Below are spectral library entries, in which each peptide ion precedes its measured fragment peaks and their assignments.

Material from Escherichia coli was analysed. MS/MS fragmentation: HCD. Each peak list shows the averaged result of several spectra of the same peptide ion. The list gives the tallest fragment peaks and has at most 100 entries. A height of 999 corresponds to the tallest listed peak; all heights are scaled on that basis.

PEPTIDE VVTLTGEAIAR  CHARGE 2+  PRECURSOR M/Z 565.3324
- 101.07 | 147
- 102.06 | 125 immonium E
- 104.05 | 75
- 110.07 | 449
- 112.09 | 91 immonium R-NH3
- 113.07 | 44
- 115.09 | 59
- 116.07 | 77
- 120.08 | 615
- 127.09 | 67
- 129.07 | 38
- 129.10 | 334
- 130.09 | 195
- 136.06 | 80
- 136.08 | 307
- 140.07 | 131
- 141.07 | 62
- 141.10 | 164
- 143.12 | 81
- 147.11 | 330
- 155.08 | 51
- 155.12 | 36
- 157.10 | 55
- 157.11 | 32 y(1)-H2O+
- 157.13 | 114
- 158.09 | 215 y(1)-NH3+
- 159.08 | 105
- 167.08 | 32
- 167.09 | 47
- 169.06 | 39
- 169.10 | 116
- 169.13 | 61
- 171.08 | 45
- 171.11 | 133
- 171.15 | 999 a(2)+
- 173.13 | 181
- 175.12 | 719 y(1)+
- 180.10 | 34
- 183.11 | 78
- 183.15 | 231
- 185.09 | 89
- 185.16 | 133
- 186.09 | 114
- 186.12 | 148
- 187.07 | 72
- 187.14 | 485
- 189.09 | 122
- 195.09 | 129
- 197.13 | 77
- 199.14 | 564 b(2)+
- 200.14 | 73
- 201.09 | 43
- 201.12 | 299
- 203.10 | 506
- 204.13 | 168
- 207.11 | 41
- 211.14 | 83
- 213.09 | 34
- 213.16 | 67
- 216.10 | 34
- 217.08 | 90
- 219.12 | 41
- 228.13 | 48
- 229.12 | 75
- 231.10 | 381
- 246.16 | 89 y(2)+
- 256.17 | 54 internal AIA
- 258.11 | 102 internal GEA
- 258.14 | 27
- 260.20 | 95
- 282.18 | 232 b(3)-H2O+
- 283.14 | 103
- 288.12 | 84 internal TGE
- 294.18 | 64
- 296.20 | 45
- 298.18 | 42 internal TLT-H2O
- 300.19 | 196 b(3)+
- 303.18 | 163
- 316.19 | 43 internal TLT
- 339.64 | 186
- 341.15 | 42
- 342.21 | 45 y(3)-NH3+
- 359.16 | 132 internal TGEA
- 359.24 | 76 y(3)+
- 367.27 | 44
- 402.25 | 242
- 430.28 | 211 y(4)+
- 555.27 | 73
- 559.32 | 78 y(5)+
- 588.31 | 247
- 616.34 | 494 y(6)+
- 673.36 | 54
- 705.31 | 87
- 717.39 | 848 y(7)+
- 751.37 | 227
- 830.47 | 295 y(8)+
- 887.50 | 101
- 898.44 | 233
- 931.52 | 809 y(9)+
- 1030.59 | 79 y(10)+
Posterior probability: 0.99